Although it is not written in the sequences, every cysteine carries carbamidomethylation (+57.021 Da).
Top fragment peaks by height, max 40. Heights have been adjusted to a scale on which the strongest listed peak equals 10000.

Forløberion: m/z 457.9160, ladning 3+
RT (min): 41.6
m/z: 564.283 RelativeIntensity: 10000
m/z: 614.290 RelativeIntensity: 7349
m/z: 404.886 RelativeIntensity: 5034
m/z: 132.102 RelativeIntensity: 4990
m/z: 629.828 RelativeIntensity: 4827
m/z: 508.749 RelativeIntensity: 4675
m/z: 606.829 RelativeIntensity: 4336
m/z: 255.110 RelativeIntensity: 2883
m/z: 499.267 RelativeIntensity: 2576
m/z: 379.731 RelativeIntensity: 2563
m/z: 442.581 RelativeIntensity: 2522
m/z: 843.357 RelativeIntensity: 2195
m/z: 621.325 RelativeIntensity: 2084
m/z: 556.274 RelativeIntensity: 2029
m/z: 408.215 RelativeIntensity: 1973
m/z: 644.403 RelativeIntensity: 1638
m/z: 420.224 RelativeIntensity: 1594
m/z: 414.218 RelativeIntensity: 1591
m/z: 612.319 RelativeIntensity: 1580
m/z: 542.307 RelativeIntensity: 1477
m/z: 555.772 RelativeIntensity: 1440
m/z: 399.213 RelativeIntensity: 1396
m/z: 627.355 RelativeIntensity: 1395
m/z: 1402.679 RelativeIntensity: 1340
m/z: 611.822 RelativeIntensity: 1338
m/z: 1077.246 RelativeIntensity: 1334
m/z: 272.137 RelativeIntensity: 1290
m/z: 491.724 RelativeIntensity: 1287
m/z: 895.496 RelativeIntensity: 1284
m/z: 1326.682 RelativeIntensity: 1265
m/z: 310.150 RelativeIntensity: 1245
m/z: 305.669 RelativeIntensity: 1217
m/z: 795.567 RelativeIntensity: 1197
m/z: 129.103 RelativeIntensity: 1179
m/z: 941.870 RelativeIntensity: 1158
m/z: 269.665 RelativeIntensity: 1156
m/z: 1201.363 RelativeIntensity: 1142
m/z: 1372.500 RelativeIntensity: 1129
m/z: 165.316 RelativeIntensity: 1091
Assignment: DRLNDNDRKLL
How sure: 0.99
Modifications: none
Calculated mass: 1370.7266 Da
Error: -0.3 ppm
Matched intensity: 45%
Bond coverage: 7 of 10
Measured neutral mass: 1370.726 Da
Order not fixed by the main ion series: D1-R2, L3-N4, R8-K9
Peak labels:
m/z: 564.283 RelativeIntensity: 10000 assignment: b(9) 2+
m/z: 614.290 RelativeIntensity: 7349 assignment: b(5)
m/z: 404.886 RelativeIntensity: 5034 assignment: ?
m/z: 132.102 RelativeIntensity: 4990 assignment: y(1)
m/z: 629.828 RelativeIntensity: 4827 assignment: ?
m/z: 508.749 RelativeIntensity: 4675 assignment: ?
m/z: 606.829 RelativeIntensity: 4336 assignment: ?
m/z: 255.110 RelativeIntensity: 2883 assignment: b(2)-NH3
m/z: 499.267 RelativeIntensity: 2576 assignment: b(4)
m/z: 379.731 RelativeIntensity: 2563 assignment: y(6) 2+
m/z: 442.581 RelativeIntensity: 2522 assignment: ?
m/z: 843.357 RelativeIntensity: 2195 assignment: b(7)
m/z: 621.325 RelativeIntensity: 2084 assignment: ?
m/z: 556.274 RelativeIntensity: 2029 assignment: ?
m/z: 408.215 RelativeIntensity: 1973 assignment: ?
m/z: 644.403 RelativeIntensity: 1638 assignment: y(5)
m/z: 420.224 RelativeIntensity: 1594 assignment: ?
m/z: 414.218 RelativeIntensity: 1591 assignment: ?
m/z: 612.319 RelativeIntensity: 1580 assignment: b(10)-NH3 2+
m/z: 542.307 RelativeIntensity: 1477 assignment: ?
m/z: 555.772 RelativeIntensity: 1440 assignment: b(9)-NH3 2+
m/z: 399.213 RelativeIntensity: 1396 assignment: ?
m/z: 627.355 RelativeIntensity: 1395 assignment: ?
m/z: 1402.679 RelativeIntensity: 1340 assignment: ?
m/z: 611.822 RelativeIntensity: 1338 assignment: b(10)-H2O 2+
m/z: 1077.246 RelativeIntensity: 1334 assignment: ?
m/z: 272.137 RelativeIntensity: 1290 assignment: b(2)
m/z: 491.724 RelativeIntensity: 1287 assignment: b(8)-NH3 2+
m/z: 895.496 RelativeIntensity: 1284 assignment: ?
m/z: 1326.682 RelativeIntensity: 1265 assignment: ?
m/z: 310.150 RelativeIntensity: 1245 assignment: ?
m/z: 305.669 RelativeIntensity: 1217 assignment: ?
m/z: 795.567 RelativeIntensity: 1197 assignment: ?
m/z: 129.103 RelativeIntensity: 1179 assignment: ?
m/z: 941.870 RelativeIntensity: 1158 assignment: ?
m/z: 269.665 RelativeIntensity: 1156 assignment: ?
m/z: 1201.363 RelativeIntensity: 1142 assignment: ?
m/z: 1372.500 RelativeIntensity: 1129 assignment: ?
m/z: 165.316 RelativeIntensity: 1091 assignment: ?

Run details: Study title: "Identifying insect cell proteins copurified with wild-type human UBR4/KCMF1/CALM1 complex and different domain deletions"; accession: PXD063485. The specimen is from Trichoplusia ni. Conditions of this sample: strain: High Five cells; material: purified recombinant human UBR4/KCMF1/CALM1 complex with copurified insect proteins; extract: HisTrap affinity and size-exclusion purification. Proteins were cut into peptides with Asp-N. The measurements used Orbitrap Exploris 480 as the mass spectrometer and HCD for fragmentation.